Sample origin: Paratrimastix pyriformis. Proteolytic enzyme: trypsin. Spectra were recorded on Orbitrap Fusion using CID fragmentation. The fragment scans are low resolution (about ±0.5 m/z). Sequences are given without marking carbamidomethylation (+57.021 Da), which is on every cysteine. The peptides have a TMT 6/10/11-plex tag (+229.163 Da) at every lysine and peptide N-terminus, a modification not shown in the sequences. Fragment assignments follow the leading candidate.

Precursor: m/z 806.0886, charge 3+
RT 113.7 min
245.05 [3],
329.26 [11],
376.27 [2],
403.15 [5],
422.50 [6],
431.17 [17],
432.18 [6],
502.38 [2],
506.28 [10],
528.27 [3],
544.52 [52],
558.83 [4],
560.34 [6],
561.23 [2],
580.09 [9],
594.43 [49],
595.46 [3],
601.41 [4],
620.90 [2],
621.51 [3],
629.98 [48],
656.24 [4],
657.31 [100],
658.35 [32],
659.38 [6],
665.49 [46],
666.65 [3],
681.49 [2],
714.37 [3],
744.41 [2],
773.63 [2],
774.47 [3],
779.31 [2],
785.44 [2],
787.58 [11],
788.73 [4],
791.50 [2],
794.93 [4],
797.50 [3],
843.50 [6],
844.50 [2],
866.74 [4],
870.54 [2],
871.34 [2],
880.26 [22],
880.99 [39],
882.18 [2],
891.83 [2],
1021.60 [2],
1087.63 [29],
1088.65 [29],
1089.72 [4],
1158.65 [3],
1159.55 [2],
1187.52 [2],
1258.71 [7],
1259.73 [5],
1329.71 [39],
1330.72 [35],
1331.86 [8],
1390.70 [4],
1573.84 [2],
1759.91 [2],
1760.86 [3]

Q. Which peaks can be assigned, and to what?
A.
* 376.27 = y1 +K
* 560.34 = y3 +PS
* 657.31 = y4 +P
* 329.26 = y4²⁺
* 843.50 = y5 +W
* 422.50 = y5²⁺
* 1087.63 = y7 +PF
* 544.52 = y7²⁺
* 1158.65 = y8 +A
* 580.09 = y8²⁺
* 1760.86 = y14
* 880.99 = y14²⁺
* 528.27 = b3 +QAV
* 558.83 = b8²⁺
* 1187.52 = b9 +A
* 594.43 = b9²⁺
* 1258.71 = b10 +A
* 629.98 = b10²⁺
* 1329.71 = b11 +A
* 665.49 = b11²⁺
* 1573.84 = b13 +PF
* 787.58 = b13²⁺
* 1759.91 = b14 +W
* 880.26 = b14²⁺
* 620.90 = b10-H2O²⁺
* 561.23 = y3+i
* 658.35 = y4+i
* 844.50 = y5+i
* 1159.55 = y8+i
* 1259.73 = b10+i
* 1330.72 = b11+i

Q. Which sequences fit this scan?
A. QAVQDCANAAAPFWPPSK
Certainty: 99%

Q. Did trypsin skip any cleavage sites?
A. None were missed.

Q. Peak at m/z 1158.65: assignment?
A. That peak, m/z 1158.65, is y8: the last 8 residues (APFWPPSK), charge 1+.